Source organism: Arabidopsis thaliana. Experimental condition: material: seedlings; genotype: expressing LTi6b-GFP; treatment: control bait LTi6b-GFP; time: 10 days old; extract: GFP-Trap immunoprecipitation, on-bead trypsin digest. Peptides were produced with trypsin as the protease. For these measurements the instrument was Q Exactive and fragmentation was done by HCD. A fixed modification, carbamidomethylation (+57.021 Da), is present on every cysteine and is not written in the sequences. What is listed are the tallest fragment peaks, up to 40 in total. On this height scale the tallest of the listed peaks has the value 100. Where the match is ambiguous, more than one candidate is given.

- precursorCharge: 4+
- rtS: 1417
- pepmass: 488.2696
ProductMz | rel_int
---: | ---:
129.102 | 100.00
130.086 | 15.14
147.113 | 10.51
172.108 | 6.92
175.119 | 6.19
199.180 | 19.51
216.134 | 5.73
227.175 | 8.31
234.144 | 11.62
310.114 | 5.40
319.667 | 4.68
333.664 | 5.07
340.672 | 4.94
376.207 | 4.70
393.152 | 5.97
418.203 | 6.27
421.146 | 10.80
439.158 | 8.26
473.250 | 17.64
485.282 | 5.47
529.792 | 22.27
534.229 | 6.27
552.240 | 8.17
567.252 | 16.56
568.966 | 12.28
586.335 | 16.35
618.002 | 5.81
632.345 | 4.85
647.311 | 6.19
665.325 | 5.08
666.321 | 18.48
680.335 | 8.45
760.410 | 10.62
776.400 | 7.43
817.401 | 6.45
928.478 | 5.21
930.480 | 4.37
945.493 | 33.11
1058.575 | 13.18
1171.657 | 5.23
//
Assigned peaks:
- 147.113: y1
- 234.144: y2
- 760.410: y6
- 945.493: y8
- 473.250: y8(2+)
- 1058.575: y9
- 529.792: y9(2+)
- 1171.657: y10
- 586.335: y10(2+)
- 666.321: b6
- 333.664: b6(2+)
- 129.102: y1-H2O
- 130.086: y1-NH3
- 216.134: y2-H2O
- 310.114: int GDH
- 439.158: int EGDH
Assignment: VKEGDHIIIGQCRPLSK
How sure: likely
Close rivals: VKEGDHLIIGQCRPLSK, long shot
Precursor neutral mass: 1949.049 Da